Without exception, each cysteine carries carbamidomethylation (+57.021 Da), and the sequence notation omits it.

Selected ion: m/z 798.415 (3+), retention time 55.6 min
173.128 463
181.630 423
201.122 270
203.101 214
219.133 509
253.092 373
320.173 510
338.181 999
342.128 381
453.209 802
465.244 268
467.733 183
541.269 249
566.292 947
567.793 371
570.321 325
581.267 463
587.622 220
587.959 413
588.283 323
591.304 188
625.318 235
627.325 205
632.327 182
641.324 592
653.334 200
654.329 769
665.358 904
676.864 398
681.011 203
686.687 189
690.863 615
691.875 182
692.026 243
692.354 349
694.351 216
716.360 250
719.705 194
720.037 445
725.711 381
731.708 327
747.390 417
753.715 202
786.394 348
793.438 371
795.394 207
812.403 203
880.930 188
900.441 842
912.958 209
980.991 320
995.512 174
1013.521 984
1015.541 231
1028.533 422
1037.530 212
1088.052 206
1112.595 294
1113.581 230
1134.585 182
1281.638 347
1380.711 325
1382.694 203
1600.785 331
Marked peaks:
y2 219.133
y5 570.321
y7 786.394
y8 900.441
y9 1013.521
y10 1112.595
y14 1600.785
y18^2 1028.533
y19^3 731.708
b2 201.122
b3 338.181
b4 453.209
b5 566.292
b6 665.358
b10 1134.585
b10^2 567.793
b11 1281.638
b11^2 641.324
b12 1380.711
b12^2 690.863
b13^2 747.390
b17^2 980.991
b18^2 1037.530
b19^2 1088.052
y9-H2O 995.512
b3-H2O 320.173
b11-H2O^2 632.327
a2 173.128
int(TT) 203.101
int(HD) 253.092
int(PED) 342.128
int(HDIV) 465.244
Suggested sequence: SLHDIVKPEDFVLNSEHLTTV
Chance of being right: 99%
Runners-up: nothing close
Modifications: none
Calculated monoisotopic mass: 2392.2274 Da
Share of listed intensity explained: 62%
Precursor neutral mass: 2392.223 Da
Specificity: one end was not made by the enzyme
Order not fixed by the main ion series: S1-L2, P8-D10, S15-E16, T20-V21

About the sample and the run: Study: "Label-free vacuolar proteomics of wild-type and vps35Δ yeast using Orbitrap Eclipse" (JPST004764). Species sampled: Saccharomyces cerevisiae. Experimental condition: strain: BY4741; material: isolated vacuoles; genotype: wild type; time: stationary phase. Peptides were generated by digestion with trypsin. For these measurements the instrument was Orbitrap Eclipse and fragmentation was done by HCD.